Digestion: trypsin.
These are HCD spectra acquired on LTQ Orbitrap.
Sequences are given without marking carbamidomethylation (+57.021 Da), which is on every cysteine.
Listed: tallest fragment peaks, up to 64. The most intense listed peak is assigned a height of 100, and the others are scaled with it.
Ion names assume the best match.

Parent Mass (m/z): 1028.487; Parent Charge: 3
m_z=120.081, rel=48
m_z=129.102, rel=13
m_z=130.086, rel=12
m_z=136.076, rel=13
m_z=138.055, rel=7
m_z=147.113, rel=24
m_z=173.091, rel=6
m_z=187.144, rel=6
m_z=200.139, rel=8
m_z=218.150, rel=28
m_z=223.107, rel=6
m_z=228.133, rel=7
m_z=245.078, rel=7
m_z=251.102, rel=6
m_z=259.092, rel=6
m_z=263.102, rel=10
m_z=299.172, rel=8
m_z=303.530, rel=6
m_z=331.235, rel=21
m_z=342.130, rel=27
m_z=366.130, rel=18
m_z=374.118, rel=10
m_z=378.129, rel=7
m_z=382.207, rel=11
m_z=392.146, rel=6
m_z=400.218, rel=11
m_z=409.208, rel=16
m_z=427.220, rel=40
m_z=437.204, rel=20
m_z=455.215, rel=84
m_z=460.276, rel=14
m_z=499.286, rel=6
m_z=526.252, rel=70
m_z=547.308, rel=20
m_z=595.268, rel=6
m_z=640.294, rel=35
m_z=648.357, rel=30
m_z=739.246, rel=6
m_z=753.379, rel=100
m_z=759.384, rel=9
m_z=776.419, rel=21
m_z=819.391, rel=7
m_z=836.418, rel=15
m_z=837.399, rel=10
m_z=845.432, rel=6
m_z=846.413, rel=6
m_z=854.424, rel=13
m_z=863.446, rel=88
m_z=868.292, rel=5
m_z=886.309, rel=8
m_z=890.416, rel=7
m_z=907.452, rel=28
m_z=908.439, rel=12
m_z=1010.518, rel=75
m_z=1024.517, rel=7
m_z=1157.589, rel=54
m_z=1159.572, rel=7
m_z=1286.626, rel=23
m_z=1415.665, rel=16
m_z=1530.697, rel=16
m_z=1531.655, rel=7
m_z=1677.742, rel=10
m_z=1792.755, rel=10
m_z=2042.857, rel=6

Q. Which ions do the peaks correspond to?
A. {"147.113": "y1", "218.150": "y2", "331.235": "y3", "460.276": "y4", "547.308": "y5", "648.357": "y6", "776.419": "y7", "863.446": "y8", "1010.518": "y9", "1157.589": "y10", "1286.626": "y11", "1415.665": "y12", "1530.697": "y13", "129.102": "y1-18", "130.086": "y1-17", "200.139": "y2-18", "759.384": "y7-17", "845.432": "y8-18", "846.413": "y8-17", "342.130": "b3-17", "455.215": "b4-17", "526.252": "b5-17", "640.294": "b6-17", "753.379": "b7-17", "854.424": "b8-17", "173.091": "internal-TA", "223.107": "internal-SY-28", "228.133": "internal-NI", "245.078": "internal-DE", "251.102": "internal-SY", "259.092": "internal-EE", "263.102": "internal-DF", "299.172": "internal-LAN", "366.130": "internal-SYD", "374.118": "internal-DEE", "378.129": "internal-DFD", "392.146": "internal-FDE", "400.218": "internal-TLAN", "120.081": "Imm-F", "136.076": "Imm-Y"}

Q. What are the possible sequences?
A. QETLANITAVSYDFDEEFFSQTSELAK
Probability: 0.99

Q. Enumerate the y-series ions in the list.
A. y1, y2, y3, y4, y5, y6, y7, y8, y9, y10, y11, y12 and y13.